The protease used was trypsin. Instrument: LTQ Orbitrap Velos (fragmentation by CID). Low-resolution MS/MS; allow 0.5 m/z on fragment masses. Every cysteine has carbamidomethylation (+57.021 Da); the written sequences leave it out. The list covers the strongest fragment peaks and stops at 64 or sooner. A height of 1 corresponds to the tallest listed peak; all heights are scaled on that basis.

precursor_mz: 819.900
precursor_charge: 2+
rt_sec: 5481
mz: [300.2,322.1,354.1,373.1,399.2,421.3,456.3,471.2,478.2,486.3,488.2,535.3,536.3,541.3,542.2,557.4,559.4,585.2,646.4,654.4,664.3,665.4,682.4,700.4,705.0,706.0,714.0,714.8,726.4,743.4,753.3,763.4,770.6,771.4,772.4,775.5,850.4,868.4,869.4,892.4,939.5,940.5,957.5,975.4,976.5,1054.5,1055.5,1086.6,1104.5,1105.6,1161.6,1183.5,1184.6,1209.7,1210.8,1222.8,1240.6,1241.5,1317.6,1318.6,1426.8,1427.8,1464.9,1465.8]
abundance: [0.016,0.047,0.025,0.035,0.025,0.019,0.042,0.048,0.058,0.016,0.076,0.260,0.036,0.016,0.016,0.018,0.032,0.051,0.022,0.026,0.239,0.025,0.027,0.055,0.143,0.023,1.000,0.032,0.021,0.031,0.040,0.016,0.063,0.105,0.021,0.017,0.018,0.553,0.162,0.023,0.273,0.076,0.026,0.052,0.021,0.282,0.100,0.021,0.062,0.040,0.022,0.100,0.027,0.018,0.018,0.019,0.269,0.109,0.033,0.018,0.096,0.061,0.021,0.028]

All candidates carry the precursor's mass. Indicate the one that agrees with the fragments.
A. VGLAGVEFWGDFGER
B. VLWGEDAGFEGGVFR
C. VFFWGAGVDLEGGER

Best fit: B
The b and y ion matches total 3 for A, 23 for B and 3 for C.

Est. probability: 99%
Peaks accounted for: y13++ = 714.0, y8 = 868.4, y10 = 1054.5, y9 = 939.5, y12 = 1240.6, y5 = 535.3, y6 = 664.3, y8 isotope = 869.4, y13-H2O++ = 705.0, y12 isotope = 1241.5, b7 = 771.4, y11 = 1183.5, y10 isotope = 1055.5, y13 = 1426.8, y9 isotope = 940.5, y14++ = 770.6, b10 = 1104.5, y13 isotope = 1427.8, y4 = 478.2, b6 = 700.4, b9 = 975.4, b5 = 585.2, y2 = 322.1, b4 = 456.3, b7-H2O = 753.3, b10 isotope = 1105.6, y5 isotope = 536.3, b13 = 1317.6, a7 = 743.4, y11 isotope = 1184.6, b6-H2O = 682.4, b9-H2O = 957.5, b3 = 399.2, y6 isotope = 665.4, b11 = 1161.6, b9 isotope = 976.5, b7 isotope = 772.4, b10-H2O = 1086.6, y3 = 421.3, b13 isotope = 1318.6, y8-H2O = 850.4